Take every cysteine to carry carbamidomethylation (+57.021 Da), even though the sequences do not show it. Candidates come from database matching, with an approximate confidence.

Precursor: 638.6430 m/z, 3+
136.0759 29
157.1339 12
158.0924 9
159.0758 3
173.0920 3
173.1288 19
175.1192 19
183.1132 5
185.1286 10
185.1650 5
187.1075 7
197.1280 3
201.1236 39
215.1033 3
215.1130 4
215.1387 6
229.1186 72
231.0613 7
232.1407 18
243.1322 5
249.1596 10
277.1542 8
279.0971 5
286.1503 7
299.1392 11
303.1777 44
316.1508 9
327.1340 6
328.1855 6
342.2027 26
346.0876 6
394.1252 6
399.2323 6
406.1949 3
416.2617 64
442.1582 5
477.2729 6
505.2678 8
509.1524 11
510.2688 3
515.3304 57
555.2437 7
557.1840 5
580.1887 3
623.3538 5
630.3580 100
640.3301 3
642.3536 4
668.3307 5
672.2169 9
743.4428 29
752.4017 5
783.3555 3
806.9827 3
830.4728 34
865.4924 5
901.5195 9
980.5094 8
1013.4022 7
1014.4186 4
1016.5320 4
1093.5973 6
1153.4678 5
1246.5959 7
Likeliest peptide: VEIYYDDDASLDVLAGR
Confidence: almost certain, 99%
Next best: none in contention
Mods: none | Backbone bonds with an ion: 15 of 16 | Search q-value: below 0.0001 | From protein: Ketol-acid reductoisomerase (NADP(+)) (ilvC, Q0RDI8) | Species: Frankia alni | Observed mass: 1912.907 Da | Residues the ladder does not order: V1-E2
Annotation:
y6: 630.3580
b2: 229.1186
y4: 416.2617
y5: 515.3304
y3: 303.1777
a2: 201.1236
y8: 830.4728
Imm-Y: 136.0759
y7: 743.4428
b3: 342.2027
y1: 175.1192
y2: 232.1407
int(YDDD): 509.1524
int(YY-CO): 299.1392
int(IY-CO): 249.1596
y1-NH3: 158.0924
int(SLD): 316.1508
y9: 901.5195
b4: 505.2678
int(IY): 277.1542
y3-NH3: 286.1503
int(DD): 231.0613
int(DV-CO): 187.1075
int(IYYD): 555.2437
b8: 1013.4022
y12: 1246.5959
int(DDD): 346.0876
a4: 477.2729
int(EI-CO): 215.1387
int(YY): 327.1340
int(LDV): 328.1855
int(YDD): 394.1252
y4-NH3: 399.2323
int(YD): 279.0971
b10-H2O: 1153.4678
int(EI): 243.1322
b5: 668.3307
int(YYD): 442.1582
y2-NH3: 215.1130
y10: 1016.5320
int(DV): 215.1033
a5: 640.3301
int(AS): 159.0758
b6: 783.3555
int(EIY): 406.1949
Probable second peptide in the scan: LALDLEIATYR, charge 2, m/z 639.36; its peaks: b2 185.1286, y4 510.2688, y5 623.3538, y8 980.5094, y9 1093.5973

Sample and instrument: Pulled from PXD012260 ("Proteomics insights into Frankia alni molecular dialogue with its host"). Source organism: Frankia alni ACN14a. Sample conditions: strain: ACN14a. The digest was prepared with trypsin. Acquisition was done on Q Exactive.